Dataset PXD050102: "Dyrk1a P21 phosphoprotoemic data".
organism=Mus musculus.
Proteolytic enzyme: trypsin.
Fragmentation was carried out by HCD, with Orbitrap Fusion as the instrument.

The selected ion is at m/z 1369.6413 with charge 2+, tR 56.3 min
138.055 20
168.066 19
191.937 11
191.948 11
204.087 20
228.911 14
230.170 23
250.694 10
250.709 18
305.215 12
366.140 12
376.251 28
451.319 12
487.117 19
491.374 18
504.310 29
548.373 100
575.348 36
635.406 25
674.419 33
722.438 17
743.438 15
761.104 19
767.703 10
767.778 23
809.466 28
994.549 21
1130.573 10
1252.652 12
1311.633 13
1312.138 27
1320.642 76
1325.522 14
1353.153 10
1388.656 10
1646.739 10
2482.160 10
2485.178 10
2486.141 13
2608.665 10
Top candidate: (tmtpro)-AQAVS(ph)EEEEEEEGQSSSPK(tmtpro), high, 99%
Modified residues: a TMTpro tag on the N-terminus, phosphorylation on S5 and a TMTpro tag on K19
Calculated mass: 2737.2464 Da
Precursor error: +7.9 ppm
Matched intensity: 56%
Bond coverage: 10 of 18
Protein's organism: Mus musculus
Order not shown by the fragments: S5-E12, G13-Q14
Identified fragments: 305.215 = whole tag, 376.251 = b1, 451.319 = y1, 504.310 = b2, 548.373 = y2, 575.348 = b3, 635.406 = y3, 674.419 = b4, 722.438 = y4, 743.438 = b5-H3PO4, 809.466 = y5, 994.549 = y7, 1130.573 = b8-H3PO4, 1320.642 = precursor-H3PO4^2+, 1388.656 = b10-H3PO4, 1646.739 = b12-H3PO4